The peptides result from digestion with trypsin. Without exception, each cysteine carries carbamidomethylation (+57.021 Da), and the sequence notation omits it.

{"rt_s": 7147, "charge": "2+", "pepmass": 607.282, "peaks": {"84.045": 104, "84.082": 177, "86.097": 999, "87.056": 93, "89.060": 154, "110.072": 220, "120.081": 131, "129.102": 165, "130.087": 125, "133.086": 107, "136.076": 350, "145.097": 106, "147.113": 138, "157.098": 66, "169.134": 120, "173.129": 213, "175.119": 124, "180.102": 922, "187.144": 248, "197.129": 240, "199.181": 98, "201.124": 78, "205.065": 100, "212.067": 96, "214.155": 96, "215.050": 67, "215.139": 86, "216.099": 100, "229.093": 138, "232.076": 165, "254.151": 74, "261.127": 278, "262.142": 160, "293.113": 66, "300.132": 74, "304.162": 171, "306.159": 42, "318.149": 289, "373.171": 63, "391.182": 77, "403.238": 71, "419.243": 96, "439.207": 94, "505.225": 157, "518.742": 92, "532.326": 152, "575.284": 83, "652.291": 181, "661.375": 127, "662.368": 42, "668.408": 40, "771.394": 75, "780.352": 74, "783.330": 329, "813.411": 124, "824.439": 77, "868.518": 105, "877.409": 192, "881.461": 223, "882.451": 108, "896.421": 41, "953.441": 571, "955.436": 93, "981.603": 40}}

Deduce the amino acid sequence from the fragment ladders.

The precursor has m/z 607.282 and charge 2+, which gives a neutral mass of 1212.549 Da.

y series from the C-terminal end, starting value H2O + H+ (19.018):
y1 147.113: +128.095 = K
y2 262.142: +115.029 = D
y3 391.182: +129.040 = E
y4 505.225: +114.043 = N
y5 652.291: +147.066 = F
y6 783.330: +131.039 = M
y7 896.421: +113.091 = L/I
y8 953.441: +57.020 = G
Last y ion to MH+: 260.12 = a gap that could be L/I + M(+15.99), or P + Y

Take a proton (1.007) as the start and read the b series from the N-terminus:
b2 261.127: +260.120 = a gap that could be L/I + M(+15.99), or P + Y
b3 318.149: +57.022 = G

So far the sequence reads [260.120 Da]GLMFNEDK, with masses in place of the unread parts. L = Leu or Ile.

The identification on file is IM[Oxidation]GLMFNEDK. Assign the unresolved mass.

- IM[Oxidation]: calculated 260.119, observed 260.120
Peptide mass: 1212.552 Da (calculated).

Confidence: 99%
Matched peaks:
m/z 84.045: E-H2O immonium
m/z 84.082: K-NH3 immonium
m/z 86.097: L/I immonium
m/z 87.056: N immonium
m/z 120.081: F immonium
m/z 129.102: y1-H2O
m/z 130.087: y1-NH3
m/z 147.113: y1
m/z 197.129: b2-CH4SO
m/z 254.151: b3-CH4SO
m/z 261.127: b2
m/z 262.142: y2
m/z 318.149: b3
m/z 373.171: y3-H2O
m/z 391.182: y3
m/z 505.225: y4
m/z 575.284: parent-CH4SO++
m/z 652.291: y5
m/z 783.330: y6
m/z 896.421: y7
m/z 953.441: y8